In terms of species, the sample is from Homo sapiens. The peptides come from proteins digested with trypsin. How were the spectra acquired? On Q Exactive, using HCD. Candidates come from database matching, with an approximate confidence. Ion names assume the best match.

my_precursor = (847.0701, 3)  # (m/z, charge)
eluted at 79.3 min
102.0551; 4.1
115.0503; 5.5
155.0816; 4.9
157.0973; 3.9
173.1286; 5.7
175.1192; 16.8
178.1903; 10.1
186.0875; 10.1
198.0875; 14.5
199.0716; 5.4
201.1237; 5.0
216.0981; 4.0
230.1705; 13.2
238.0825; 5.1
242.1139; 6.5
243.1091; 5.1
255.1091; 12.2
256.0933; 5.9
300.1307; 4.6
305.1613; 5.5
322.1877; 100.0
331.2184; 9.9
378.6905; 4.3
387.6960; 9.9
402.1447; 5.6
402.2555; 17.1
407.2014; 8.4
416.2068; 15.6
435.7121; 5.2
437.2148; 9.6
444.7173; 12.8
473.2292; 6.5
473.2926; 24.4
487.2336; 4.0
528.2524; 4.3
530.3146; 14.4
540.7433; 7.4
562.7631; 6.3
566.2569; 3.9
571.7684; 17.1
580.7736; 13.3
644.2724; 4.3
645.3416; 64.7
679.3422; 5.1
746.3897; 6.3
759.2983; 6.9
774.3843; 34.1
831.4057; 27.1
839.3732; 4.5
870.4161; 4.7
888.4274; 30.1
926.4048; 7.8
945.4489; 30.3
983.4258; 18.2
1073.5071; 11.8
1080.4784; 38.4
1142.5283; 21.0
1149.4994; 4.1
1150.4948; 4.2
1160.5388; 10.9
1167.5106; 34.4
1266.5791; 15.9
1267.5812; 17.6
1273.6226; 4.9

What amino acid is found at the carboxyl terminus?
R, arginine.

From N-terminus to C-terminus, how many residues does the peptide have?
The peptide is 23 residues long.

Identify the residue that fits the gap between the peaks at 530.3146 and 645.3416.
The spacing of 115.0270 matches aspartate (D), whose residue mass is 115.0269.

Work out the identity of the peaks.
175.1192 = y1, 322.1877 = y2, 437.2148 = y3, 566.2569 = y4, 679.3422 = y5, 839.3732 = y6, 926.4048 = y7, 983.4258 = y8, 1080.4784 = y9, 540.7433 = y9 2+, 1167.5106 = y10, 1266.5791 = y11, 331.2184 = b1, 402.2555 = b2, 473.2926 = b3, 530.3146 = b4, 645.3416 = b5, 774.3843 = b6, 831.4057 = b7, 888.4274 = b8, 945.4489 = b9, 1073.5071 = b10, 1160.5388 = b11, 1273.6226 = b12, 305.1613 = y2-NH3, 1149.4994 = y10-H2O, 1150.4948 = y10-NH3, 870.4161 = b8-H2O, 1142.5283 = b11-H2O, 746.3897 = a6, 115.0503 = GG internal, 155.0816 = PG internal, 173.1286 = SL-CO internal, 186.0875 = GQ internal, 198.0875 = QS-H2O internal, 201.1237 = SL internal, 216.0981 = QS internal, 242.1139 = SPG internal, 243.1091 = GGQ internal, 300.1307 = GGGQ internal, 402.1447 = PGSC(cam) internal, 644.2724 = PGSC(cam)LE internal, 102.0551 = imm(E), 230.1705 = intact tag, 1267.5812 = y11 M+1

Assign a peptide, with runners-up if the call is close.
(tmt)-TAAGDEGGGQSLVSPGSC(cam)LEDFR
Match probability: 0.99

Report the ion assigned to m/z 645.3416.
The signal at m/z 645.3416 corresponds to b5, namely the first 5 residues (TAAGD), charge 1+.

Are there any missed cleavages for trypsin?
There are none.

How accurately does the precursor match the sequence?
The calculated m/z equals 847.0693; accordingly, the error equals +1.0 ppm.

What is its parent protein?
Collagen alpha-2(IV) chain (COL4A2, P08572), residues 1629 to 1651.